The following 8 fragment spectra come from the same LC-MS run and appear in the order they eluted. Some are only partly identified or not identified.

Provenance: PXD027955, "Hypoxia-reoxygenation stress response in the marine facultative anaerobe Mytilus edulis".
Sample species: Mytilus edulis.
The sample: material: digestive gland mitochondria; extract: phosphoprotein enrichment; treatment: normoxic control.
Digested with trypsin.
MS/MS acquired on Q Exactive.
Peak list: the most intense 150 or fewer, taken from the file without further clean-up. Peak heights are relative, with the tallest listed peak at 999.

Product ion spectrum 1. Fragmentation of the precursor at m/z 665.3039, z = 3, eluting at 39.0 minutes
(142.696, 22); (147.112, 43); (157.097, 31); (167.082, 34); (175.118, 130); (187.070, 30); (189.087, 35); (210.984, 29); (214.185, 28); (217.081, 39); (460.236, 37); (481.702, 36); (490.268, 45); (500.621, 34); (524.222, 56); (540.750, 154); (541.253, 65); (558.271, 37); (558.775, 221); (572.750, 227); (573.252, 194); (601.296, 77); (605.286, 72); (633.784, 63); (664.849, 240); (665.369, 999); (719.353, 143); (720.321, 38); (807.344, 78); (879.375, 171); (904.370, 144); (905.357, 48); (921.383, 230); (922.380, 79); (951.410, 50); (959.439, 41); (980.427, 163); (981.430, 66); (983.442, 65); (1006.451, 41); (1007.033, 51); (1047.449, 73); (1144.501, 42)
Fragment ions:
m/z 921.383: y8
m/z 904.370: y8-17
m/z 922.380: y8 isotope
m/z 807.344: y7
m/z 605.286: y5
m/z 490.268: y4
m/z 147.112: y1
m/z 959.439: b9
m/z 720.321: y6
Call: ITKDEAEDGINSDDQNTK with an M+1 precursor
Match probability: 90%

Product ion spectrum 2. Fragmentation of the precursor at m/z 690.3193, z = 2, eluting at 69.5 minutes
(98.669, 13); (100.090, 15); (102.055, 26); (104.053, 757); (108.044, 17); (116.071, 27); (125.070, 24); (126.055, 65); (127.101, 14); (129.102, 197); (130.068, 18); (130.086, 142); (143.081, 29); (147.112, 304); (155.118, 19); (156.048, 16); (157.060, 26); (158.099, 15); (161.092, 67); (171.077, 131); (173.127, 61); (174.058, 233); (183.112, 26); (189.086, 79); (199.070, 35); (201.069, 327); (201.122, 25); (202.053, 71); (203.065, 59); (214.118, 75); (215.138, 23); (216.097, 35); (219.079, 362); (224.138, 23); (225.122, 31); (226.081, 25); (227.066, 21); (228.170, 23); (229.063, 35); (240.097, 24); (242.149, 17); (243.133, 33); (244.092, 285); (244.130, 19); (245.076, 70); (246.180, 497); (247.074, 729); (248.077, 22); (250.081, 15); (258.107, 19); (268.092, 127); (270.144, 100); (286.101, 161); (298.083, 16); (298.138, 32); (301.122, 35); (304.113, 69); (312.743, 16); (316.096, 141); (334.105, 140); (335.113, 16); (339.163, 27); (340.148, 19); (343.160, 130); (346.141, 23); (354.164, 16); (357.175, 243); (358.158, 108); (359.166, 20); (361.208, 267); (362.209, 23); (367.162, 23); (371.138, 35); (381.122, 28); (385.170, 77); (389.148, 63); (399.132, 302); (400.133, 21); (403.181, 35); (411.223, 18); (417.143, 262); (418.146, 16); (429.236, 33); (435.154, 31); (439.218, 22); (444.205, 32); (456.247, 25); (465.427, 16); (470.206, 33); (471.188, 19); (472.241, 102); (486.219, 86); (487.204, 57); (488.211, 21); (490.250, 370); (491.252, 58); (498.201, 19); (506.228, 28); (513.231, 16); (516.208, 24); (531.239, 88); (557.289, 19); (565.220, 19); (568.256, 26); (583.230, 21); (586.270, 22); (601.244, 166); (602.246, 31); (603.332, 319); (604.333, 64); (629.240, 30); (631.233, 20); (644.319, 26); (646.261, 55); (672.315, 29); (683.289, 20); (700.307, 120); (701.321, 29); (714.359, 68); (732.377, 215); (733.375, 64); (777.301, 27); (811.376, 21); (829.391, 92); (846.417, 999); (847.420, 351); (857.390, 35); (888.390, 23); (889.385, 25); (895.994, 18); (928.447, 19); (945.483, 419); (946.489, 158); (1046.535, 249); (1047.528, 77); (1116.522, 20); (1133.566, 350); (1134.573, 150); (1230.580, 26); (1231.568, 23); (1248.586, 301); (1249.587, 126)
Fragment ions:
m/z 246.180: y2
m/z 490.250: y4
m/z 147.112: y1
m/z 129.102: y1-18
m/z 130.086: y1-17
m/z 472.241: b4
m/z 491.252: y4 isotope
m/z 568.256: y10^2+
m/z 102.055: imm E
m/z 889.385: b8
m/z 228.170: y2-18
m/z 244.130: b2
Call: KDIDSNSEDEVK with an M+1 precursor
Match probability: 30%
Not ruled out: something else (prob. 70%)

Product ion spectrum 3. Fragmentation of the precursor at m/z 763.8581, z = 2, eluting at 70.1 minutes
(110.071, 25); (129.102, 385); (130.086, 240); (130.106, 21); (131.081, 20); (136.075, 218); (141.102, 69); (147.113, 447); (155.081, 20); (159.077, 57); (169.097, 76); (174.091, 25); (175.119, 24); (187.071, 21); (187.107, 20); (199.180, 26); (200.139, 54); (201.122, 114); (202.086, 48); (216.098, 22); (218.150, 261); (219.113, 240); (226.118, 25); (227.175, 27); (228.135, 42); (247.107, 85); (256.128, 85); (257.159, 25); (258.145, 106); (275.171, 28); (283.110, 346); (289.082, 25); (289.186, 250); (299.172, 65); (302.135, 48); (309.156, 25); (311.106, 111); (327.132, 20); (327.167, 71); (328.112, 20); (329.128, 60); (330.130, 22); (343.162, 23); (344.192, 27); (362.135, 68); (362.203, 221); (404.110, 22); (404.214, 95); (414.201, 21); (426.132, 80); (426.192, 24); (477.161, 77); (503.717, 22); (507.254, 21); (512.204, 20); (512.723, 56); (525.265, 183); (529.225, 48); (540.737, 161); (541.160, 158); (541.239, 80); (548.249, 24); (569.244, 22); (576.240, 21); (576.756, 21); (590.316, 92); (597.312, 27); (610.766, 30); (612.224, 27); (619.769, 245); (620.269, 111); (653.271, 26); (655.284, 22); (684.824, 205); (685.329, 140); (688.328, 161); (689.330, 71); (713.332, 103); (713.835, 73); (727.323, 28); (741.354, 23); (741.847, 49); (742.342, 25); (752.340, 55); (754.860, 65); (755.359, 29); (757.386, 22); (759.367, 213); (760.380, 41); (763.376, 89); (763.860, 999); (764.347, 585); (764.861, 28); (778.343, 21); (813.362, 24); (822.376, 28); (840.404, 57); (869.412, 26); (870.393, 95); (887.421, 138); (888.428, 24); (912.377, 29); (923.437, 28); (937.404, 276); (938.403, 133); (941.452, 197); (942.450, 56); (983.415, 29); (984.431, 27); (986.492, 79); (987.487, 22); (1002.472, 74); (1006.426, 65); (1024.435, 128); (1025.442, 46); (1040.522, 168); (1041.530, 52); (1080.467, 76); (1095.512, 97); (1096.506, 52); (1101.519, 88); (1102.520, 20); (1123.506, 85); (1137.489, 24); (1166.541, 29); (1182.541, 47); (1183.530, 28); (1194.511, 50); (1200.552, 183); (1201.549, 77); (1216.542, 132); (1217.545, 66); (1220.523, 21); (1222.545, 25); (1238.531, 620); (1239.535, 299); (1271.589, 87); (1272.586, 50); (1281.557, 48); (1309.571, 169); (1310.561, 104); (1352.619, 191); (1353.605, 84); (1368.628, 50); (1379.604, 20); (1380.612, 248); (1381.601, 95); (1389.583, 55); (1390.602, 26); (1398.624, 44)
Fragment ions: no ion series assigned
Call: unidentified

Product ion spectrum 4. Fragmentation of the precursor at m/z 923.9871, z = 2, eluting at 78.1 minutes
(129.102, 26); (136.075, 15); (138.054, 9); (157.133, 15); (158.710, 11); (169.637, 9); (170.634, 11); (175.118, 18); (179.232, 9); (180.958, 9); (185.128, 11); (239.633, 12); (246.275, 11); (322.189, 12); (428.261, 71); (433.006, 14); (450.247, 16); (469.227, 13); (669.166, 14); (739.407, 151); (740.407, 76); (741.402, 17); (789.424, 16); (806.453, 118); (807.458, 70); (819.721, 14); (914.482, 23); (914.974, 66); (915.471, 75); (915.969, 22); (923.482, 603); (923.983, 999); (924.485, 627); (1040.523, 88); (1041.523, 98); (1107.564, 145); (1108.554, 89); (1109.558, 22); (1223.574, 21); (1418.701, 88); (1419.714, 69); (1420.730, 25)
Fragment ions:
m/z 923.983: prec^2+ isotope
m/z 924.485: prec^2+ 2nd isotope
m/z 923.482: prec^2+
m/z 739.407: b7
m/z 1107.564: y8
m/z 806.453: y6
m/z 1041.523: b9 isotope
m/z 1040.523: b9
m/z 1418.701: y11
m/z 740.407: b7 isotope
m/z 915.471: prec-17^2+ isotope
m/z 428.261: b4
m/z 807.458: y6 isotope
m/z 1419.714: y11 isotope
m/z 914.974: prec-17^2+
m/z 1420.730: y11 2nd isotope
m/z 914.482: prec-18^2+
m/z 915.969: prec-17^2+ 2nd isotope
m/z 175.118: y1
m/z 789.424: y6-17
m/z 450.247: y3
m/z 157.133: a2
m/z 322.189: y2
m/z 185.128: b2
Call: ALSRPVDWDKVEQFR with an M+1 precursor
Match probability: 99%

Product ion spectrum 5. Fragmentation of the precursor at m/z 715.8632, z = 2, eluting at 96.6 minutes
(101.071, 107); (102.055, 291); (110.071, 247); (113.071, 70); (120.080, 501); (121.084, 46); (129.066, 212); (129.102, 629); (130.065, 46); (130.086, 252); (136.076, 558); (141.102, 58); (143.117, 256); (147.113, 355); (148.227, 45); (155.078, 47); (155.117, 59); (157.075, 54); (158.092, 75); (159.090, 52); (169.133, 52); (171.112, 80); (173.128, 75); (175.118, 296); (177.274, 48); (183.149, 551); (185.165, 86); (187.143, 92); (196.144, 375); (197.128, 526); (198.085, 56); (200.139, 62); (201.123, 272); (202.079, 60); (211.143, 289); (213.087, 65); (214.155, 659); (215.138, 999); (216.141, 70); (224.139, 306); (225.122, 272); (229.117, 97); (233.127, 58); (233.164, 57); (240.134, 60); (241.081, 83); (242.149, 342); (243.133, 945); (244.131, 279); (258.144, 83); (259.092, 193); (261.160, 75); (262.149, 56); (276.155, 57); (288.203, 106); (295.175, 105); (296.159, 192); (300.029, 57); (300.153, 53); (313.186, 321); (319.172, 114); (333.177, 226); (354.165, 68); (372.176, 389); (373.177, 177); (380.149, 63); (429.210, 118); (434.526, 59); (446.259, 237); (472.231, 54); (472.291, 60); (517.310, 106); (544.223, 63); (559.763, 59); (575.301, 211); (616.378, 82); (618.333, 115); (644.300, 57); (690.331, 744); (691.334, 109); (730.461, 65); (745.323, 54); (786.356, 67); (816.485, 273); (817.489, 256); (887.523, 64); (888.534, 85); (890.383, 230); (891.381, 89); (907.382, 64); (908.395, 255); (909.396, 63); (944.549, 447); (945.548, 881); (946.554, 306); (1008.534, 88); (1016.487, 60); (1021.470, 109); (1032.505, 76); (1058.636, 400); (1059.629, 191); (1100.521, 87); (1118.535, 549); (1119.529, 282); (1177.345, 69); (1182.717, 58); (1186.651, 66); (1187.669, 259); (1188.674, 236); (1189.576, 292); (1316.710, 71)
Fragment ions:
m/z 690.331: y6
m/z 214.155: a2
m/z 129.102: y1-18
m/z 1118.535: y9
m/z 147.113: y1
m/z 242.149: b2
m/z 313.186: b3
m/z 224.139: b2-18
m/z 1189.576: y10
m/z 102.055: imm E
m/z 1119.529: y9 isotope
m/z 225.122: b2-17
m/z 908.395: y7
m/z 130.086: y1-17
m/z 446.259: y4
m/z 890.383: y7-18
m/z 333.177: y3
m/z 575.301: y5
m/z 296.159: b3-17
m/z 429.210: internal PIW(+31.99)
m/z 1021.470: y8
m/z 691.334: y6 isotope
m/z 101.071: a1
m/z 295.175: b3-18
m/z 891.381: y7-18 isotope
m/z 1100.521: y9-18
m/z 258.144: y2-18
m/z 909.396: y7 isotope
m/z 559.763: y9^2+
m/z 276.155: y2
m/z 300.153: internal ELG
m/z 159.090: imm W
Call: QLAPIW(+31.99)DELGEK
Match probability: 90%

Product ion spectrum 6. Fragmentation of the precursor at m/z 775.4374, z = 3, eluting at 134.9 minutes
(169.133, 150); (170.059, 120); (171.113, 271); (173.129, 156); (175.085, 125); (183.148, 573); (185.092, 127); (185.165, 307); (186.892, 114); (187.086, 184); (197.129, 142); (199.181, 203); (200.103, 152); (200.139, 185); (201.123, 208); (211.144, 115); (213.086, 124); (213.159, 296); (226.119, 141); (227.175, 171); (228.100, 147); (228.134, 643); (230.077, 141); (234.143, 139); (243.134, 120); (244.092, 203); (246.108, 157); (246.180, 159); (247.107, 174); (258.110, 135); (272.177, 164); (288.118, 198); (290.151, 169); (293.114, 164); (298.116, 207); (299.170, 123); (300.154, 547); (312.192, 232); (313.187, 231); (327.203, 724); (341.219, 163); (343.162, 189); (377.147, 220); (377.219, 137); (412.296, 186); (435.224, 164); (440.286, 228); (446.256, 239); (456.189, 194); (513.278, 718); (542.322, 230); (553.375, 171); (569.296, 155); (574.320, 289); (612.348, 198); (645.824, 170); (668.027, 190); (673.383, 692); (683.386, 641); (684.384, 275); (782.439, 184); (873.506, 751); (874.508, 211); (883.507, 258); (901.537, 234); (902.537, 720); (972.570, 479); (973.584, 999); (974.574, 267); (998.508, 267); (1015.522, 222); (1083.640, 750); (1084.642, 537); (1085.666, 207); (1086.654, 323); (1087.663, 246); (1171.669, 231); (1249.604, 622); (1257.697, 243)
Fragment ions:
m/z 873.506: y8
m/z 1083.640: y10
m/z 327.203: b3
m/z 673.383: y6
m/z 300.154: internal ALD
m/z 1084.642: y10 isotope
m/z 185.165: a2
m/z 213.159: b2
m/z 574.320: y5
m/z 1257.697: y12
m/z 446.256: y4
m/z 312.192: internal PIT
m/z 313.187: internal QAL
m/z 542.322: y10^2+
m/z 440.286: b4
m/z 874.508: y8 isotope
m/z 553.375: b5
m/z 341.219: internal INI
m/z 299.170: internal INA
Call: VINIINAAQESSPITVVQALDK with an M+1 precursor
Match probability: 90%

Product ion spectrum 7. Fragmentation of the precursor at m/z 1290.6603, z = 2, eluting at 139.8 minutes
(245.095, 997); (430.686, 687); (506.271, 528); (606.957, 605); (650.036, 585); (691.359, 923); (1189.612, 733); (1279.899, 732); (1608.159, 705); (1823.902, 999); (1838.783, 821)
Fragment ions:
m/z 1823.902: y16
m/z 691.359: y7
m/z 1189.612: y11
Call: VVLPM(+15.99)TVDEYQVAQLWSVAEASK with an M+1 precursor
Match probability: 60%
Not ruled out: something else (prob. 40%)

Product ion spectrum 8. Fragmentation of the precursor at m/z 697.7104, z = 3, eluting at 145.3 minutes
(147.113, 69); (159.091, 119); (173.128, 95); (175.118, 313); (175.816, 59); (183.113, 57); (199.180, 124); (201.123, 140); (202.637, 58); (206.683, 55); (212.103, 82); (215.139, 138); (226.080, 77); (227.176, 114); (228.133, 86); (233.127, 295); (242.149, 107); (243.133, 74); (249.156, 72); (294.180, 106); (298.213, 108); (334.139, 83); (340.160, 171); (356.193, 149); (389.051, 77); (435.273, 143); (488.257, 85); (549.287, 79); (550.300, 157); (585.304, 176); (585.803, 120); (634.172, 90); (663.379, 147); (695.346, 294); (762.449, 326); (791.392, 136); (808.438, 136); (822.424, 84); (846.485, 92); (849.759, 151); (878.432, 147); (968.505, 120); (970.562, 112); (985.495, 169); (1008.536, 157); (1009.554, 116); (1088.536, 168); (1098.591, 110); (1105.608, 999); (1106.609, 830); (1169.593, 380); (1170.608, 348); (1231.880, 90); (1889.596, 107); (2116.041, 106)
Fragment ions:
m/z 1105.608: y9-64
m/z 1106.609: y9-64 isotope
m/z 1169.593: y9
m/z 762.449: y6
m/z 175.118: y1
m/z 695.346: b6
m/z 585.304: y9^2+
m/z 340.160: internal QNP
m/z 550.300: y4
m/z 356.193: b3
m/z 663.379: y5
m/z 435.273: y3
m/z 808.438: b7
m/z 791.392: b7-17
m/z 585.803: y9^2+ isotope
m/z 242.149: b2
Call: IQNPNQIIPYM(+15.99)VLDIFR with an M+1 precursor
Match probability: 98%